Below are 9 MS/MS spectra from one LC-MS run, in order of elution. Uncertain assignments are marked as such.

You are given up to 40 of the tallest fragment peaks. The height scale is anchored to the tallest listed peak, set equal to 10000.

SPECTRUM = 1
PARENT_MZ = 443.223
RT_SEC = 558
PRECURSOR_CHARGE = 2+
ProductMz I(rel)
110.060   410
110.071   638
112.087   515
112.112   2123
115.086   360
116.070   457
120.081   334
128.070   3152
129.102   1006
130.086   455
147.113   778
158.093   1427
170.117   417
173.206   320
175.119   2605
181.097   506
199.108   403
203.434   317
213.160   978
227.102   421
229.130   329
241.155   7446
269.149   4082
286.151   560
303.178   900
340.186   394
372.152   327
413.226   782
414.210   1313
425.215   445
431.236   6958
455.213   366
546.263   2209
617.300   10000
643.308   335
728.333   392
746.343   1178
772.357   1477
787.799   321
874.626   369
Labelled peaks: immonium R-17 (112.087); a1 (112.112); y1-17 (158.093); y1 (175.119); y2-17 (229.130); a2 (241.155); b2 (269.149); y3-17 (286.151); y3 (303.178); b3 (340.186); int(ADQG) (372.152); y4-18 (413.226); y4-17 (414.210); y4 (431.236); b4 (455.213); y5 (546.263); y6 (617.300); y7-18 (728.333); y7 (746.343)
Ranking:
- (+26.02)-IEADQGAR - 85%

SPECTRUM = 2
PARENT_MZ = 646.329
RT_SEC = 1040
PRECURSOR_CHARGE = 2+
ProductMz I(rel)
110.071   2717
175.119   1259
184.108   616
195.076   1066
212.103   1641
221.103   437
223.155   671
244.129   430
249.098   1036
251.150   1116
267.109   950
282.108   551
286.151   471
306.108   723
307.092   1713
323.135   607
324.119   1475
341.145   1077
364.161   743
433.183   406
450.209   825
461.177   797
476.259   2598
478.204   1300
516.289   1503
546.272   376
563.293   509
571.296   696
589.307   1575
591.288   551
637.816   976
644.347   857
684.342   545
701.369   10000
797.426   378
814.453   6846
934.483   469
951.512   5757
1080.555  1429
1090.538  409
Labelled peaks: immonium H (110.071); y1 (175.119); a2 (184.108); b2-17 (195.076); b2 (212.103); int(HL-28) (223.155); int(EH-18) (249.098); int(HL) (251.150); int(EH) (267.109); y2-17 (286.151); b3-18 (323.135); b3-17 (324.119); b3 (341.145); int(PEH) (364.161); a4 (450.209); b4-17 (461.177); y9^2 (476.259); b4 (478.204); y5 (516.289); a5 (563.293); y11^2 (589.307); b5 (591.288); parent-17^2 (637.816); y6 (644.347); y7-17 (684.342); y7 (701.369); y8-17 (797.426); y8 (814.453); y9-17 (934.483); y9 (951.512); y10 (1080.555)
Ranking:
- NPEHLGQGGVQR - 99%

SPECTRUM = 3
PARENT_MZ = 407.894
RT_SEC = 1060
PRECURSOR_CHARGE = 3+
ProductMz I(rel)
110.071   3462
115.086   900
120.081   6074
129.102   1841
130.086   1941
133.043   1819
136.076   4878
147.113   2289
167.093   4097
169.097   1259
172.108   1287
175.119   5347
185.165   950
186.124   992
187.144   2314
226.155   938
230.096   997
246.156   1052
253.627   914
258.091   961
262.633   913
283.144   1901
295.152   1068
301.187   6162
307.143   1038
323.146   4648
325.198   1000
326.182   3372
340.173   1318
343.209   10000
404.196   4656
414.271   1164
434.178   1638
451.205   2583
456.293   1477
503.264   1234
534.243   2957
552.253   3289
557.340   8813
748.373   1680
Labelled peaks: immonium H (110.071); a1 (167.093); int(PA) (169.097); y3^2 (172.108); y1 (175.119); y2 (246.156); a2 (295.152); b2 (323.146); y3-18 (325.198); y3-17 (326.182); y3 (343.209); b3-17 (434.178); b3 (451.205); y4 (456.293); b4-18 (534.243); b4 (552.253); y5 (557.340); b6-18 (748.373)
Ranking:
- H(+57.02)QQTITIPAR - 40%
- (+57.02)-HQQTITIPAR - 35%
These differ only in where the modification sits.

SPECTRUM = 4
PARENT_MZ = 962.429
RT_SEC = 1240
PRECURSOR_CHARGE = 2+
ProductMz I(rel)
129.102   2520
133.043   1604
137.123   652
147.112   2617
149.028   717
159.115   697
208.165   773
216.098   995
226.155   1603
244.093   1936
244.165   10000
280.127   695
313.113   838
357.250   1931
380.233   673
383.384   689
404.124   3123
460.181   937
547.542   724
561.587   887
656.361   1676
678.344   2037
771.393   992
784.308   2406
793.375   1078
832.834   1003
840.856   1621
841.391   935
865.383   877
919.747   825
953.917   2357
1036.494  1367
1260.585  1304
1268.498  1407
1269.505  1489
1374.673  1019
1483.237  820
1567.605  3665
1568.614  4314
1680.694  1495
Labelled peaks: y1-18 (129.102); immonium C(cam) (133.043); y1 (147.112); a2 (216.098); y2-18 (226.155); b2 (244.093); y2 (244.165); y3 (357.250); b3 (404.124); y6 (656.361); b13^2 (784.308); y7 (793.375); b14^2 (840.856); parent-17^2 (953.917); y9 (1036.494); y11 (1260.585); b10 (1268.498); b10 isotope (1269.505); b13 (1567.605); b13 isotope (1568.614); b14 (1680.694)
Ranking:
- NEC(+57.02)FLSHKDDSPDLPK with a sodium ion in place of a proton (+21.982 Da) (unlocalised) - 90%

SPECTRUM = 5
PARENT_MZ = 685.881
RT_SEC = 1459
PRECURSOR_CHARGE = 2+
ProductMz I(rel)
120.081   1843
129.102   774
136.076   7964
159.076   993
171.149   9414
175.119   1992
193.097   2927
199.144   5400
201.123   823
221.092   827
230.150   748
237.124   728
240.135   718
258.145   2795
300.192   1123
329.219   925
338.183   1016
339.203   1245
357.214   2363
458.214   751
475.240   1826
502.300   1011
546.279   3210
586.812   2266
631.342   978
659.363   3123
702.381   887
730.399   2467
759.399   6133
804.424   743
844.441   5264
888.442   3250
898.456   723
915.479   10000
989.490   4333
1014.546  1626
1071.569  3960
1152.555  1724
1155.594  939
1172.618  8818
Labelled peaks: immonium Y (136.076); int(TG) (159.076); a2 (171.149); b2 (199.144); int(VT) (201.123); int(VTG-18) (240.135); int(VTG) (258.145); b3 (300.192); a4 (329.219); y2 (338.183); b4-18 (339.203); b4 (357.214); y3-17 (458.214); y3 (475.240); y4 (546.279); y11^2 (586.812); y5 (659.363); y6 (730.399); y7 (844.441); y8-17 (898.456); y8 (915.479); y9 (1014.546); y10 (1071.569); y11-17 (1155.594); y11 (1172.618)
Ranking:
- VVTGVANALAHRY - 99%

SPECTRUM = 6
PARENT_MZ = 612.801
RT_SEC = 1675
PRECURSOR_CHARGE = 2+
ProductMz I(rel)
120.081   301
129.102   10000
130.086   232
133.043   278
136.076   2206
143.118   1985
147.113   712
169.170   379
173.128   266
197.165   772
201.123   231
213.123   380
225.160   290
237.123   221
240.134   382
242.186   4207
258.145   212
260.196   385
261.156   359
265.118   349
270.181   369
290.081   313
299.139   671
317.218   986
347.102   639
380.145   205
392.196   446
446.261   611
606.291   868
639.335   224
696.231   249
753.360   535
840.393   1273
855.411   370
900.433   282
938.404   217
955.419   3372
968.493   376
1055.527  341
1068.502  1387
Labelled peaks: immonium F (120.081); a1 (129.102); y1-17 (130.086); immonium C(cam) (133.043); y1 (147.113); a2 (242.186); y2 (260.196); b2 (270.181); int(C(+57.02)E) (290.081); y3 (317.218); int(C(+57.02)EG) (347.102); y4 (446.261); y5 (606.291); y6 (753.360); y7 (840.393); y8 (955.419); y9 (1068.502)
Ranking:
- (+57.02)-VLDSFC(+57.02)EGLK - 90%

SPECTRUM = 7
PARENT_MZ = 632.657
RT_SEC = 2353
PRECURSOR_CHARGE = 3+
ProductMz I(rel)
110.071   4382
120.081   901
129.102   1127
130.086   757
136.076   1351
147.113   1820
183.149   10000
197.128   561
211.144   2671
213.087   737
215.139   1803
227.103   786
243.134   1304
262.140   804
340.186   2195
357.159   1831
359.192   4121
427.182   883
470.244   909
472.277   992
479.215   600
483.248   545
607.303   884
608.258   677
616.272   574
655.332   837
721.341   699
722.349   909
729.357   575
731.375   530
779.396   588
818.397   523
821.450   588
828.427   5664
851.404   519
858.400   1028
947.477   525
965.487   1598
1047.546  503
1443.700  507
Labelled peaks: immonium H (110.071); y1-18 (129.102); y1-17 (130.086); immonium Y (136.076); y1 (147.113); a2 (183.149); int(PV) (197.128); b2 (211.144); int(PD) (213.087); int(IE-28) (215.139); int(IE) (243.134); y2 (262.140); b3 (340.186); int(PVC(+57.02)) (357.159); y3 (359.192); int(PVC(+57.02)L) (470.244); y4 (472.277); int(LSDY) (479.215); y8^2 (483.248); b6 (655.332); y12^2 (722.349); y6 (731.375); b7 (818.397); y7 (828.427); y8-18 (947.477); y8 (965.487); y12 (1443.700)
Ranking:
- PIELSDYIHPVC(+57.02)LPDK - 99%

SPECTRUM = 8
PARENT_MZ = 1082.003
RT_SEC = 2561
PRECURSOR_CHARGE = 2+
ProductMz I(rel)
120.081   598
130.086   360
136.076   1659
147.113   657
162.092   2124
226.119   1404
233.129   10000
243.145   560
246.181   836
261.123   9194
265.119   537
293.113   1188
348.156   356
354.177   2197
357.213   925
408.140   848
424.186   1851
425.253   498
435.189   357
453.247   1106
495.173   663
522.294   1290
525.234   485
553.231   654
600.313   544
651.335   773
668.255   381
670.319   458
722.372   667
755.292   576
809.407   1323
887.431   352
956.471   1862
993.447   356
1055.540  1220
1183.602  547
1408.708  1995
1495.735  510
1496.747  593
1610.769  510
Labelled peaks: immonium F (120.081); y1-17 (130.086); immonium Y (136.076); y1 (147.113); int(PQ) (226.119); a2 (233.129); y2 (246.181); b2 (261.123); int(YE-28) (265.119); int(YE) (293.113); int(AEF) (348.156); int(PQQ) (354.177); y3-18 (357.213); int(YED) (408.140); b3 (424.186); int(FSAE) (435.189); int(PQQV) (453.247); int(YEDS) (495.173); y4 (522.294); a4 (525.234); b4 (553.231); int(PQQVF) (600.313); y5 (651.335); b5 (668.255); y6 (722.372); b6 (755.292); y7 (809.407); y8 (956.471); y9 (1055.540); y10 (1183.602); y12 (1408.708); y13 (1495.735); y13 isotope (1496.747); y14 (1610.769)
Ranking:
- (+26.02)-AYYEDSPQQVFSAEFEVK - 85%

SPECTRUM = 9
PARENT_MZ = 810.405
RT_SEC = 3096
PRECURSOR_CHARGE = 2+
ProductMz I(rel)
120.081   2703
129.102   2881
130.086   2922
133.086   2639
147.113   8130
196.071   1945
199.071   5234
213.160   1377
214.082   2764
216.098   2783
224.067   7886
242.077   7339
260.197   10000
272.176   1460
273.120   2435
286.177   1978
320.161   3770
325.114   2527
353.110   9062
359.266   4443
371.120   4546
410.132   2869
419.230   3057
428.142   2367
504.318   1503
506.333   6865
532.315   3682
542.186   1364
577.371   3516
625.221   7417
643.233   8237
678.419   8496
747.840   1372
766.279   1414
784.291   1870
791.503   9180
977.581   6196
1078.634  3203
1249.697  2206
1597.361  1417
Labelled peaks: immonium F (120.081); y1-18 (129.102); y1-17 (130.086); y1 (147.113); int(VL) (213.160); a3 (214.082); int(NT) (216.098); b3-18 (224.067); b3 (242.077); y2 (260.197); int(GNT) (273.120); int(LTA) (286.177); int(TAF) (320.161); b4-18 (353.110); y3 (359.266); b4 (371.120); b5-18 (410.132); int(TAFV) (419.230); b5 (428.142); y4 (506.333); b6 (542.186); y5 (577.371); b7-18 (625.221); b7 (643.233); y6 (678.419); y7 (791.503); y8 (977.581); y9 (1078.634); y11 (1249.697)
Ranking:
- GN(-17.03)SEGNTWLTAFVLK - 70%

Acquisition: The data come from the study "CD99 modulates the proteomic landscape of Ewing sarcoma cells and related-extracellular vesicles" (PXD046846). The origin of the sample is Homo sapiens. Sample details: strain: TC-71; material: extracellular vesicles from cell culture medium; health: Ewing sarcoma; medium: IMDM with 10% vesicle-depleted fetal bovine serum; time: 24 h conditioning; extract: RIPA lysate, tryptic digest. Peptides were produced with trypsin as the protease. Instrument = Q Exactive.